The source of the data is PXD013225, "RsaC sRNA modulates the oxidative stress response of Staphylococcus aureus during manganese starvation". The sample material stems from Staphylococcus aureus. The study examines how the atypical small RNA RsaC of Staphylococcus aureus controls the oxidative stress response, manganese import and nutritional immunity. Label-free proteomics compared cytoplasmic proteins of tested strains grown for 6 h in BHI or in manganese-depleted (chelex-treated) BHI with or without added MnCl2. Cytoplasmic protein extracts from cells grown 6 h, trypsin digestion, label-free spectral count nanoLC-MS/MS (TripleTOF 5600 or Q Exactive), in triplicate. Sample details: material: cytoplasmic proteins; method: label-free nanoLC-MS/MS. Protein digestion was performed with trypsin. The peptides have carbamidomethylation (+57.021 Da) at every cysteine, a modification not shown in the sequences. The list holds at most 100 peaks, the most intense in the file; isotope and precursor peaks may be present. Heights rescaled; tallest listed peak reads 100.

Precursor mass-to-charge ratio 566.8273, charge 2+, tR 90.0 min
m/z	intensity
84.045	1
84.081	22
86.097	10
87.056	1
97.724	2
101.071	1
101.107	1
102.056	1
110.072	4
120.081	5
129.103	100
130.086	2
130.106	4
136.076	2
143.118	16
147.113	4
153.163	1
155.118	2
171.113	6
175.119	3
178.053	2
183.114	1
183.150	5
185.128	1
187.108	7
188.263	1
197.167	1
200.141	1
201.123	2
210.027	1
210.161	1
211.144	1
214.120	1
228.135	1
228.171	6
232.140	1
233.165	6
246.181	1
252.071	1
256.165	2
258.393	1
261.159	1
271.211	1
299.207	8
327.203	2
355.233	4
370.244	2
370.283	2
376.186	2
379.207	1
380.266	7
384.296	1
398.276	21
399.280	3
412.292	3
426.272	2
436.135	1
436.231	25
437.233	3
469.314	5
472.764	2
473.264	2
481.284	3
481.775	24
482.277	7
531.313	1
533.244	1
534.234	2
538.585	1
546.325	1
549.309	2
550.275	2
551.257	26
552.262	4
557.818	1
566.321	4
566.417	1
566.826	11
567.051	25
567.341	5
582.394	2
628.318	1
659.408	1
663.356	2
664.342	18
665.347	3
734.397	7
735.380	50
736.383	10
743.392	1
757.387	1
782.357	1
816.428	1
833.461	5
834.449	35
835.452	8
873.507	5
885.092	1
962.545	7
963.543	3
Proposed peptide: AVKVAIN(+0.98)GFGR
Confidence in the match: confident
Chemical formula: C51H85N15O14
Calculated monoisotopic mass: 1131.6400 Da
Share of listed intensity explained: 59%
Cleavages seen: 10 of 10
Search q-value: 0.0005
Fragment matches: 84.081 is imm. K-17, 86.097 is imm. L/I, 101.107 is imm. K, 120.081 is imm. F, 143.118 is a2, 171.113 is b2, 175.119 is y1, 185.128 is internal-AI, 228.171 is internal-VK, 232.140 is y2, 271.211 is a3, 299.207 is b3, 370.283 is a4, 379.207 is y3, 380.266 is b4-18, 398.276 is b4, 399.280 is b4 isotope, 412.292 is internal-KVAI, 436.231 is y4, 437.233 is y4 isotope, 469.314 is b5, 473.264 is y9-17(2+), 481.775 is y9(2+), 482.277 is y9(2+) isotope, 531.313 is y10(2+), 534.234 is y5-17, 551.257 is y5, 552.262 is y5 isotope, 557.818 is prec-18(2+), 566.826 is prec(2+), 582.394 is b6, 664.342 is y6, 665.347 is y6 isotope, 735.380 is y7, 736.383 is y7 isotope, 834.449 is y8, 835.452 is y8 isotope, 962.545 is y9, 963.543 is y9 isotope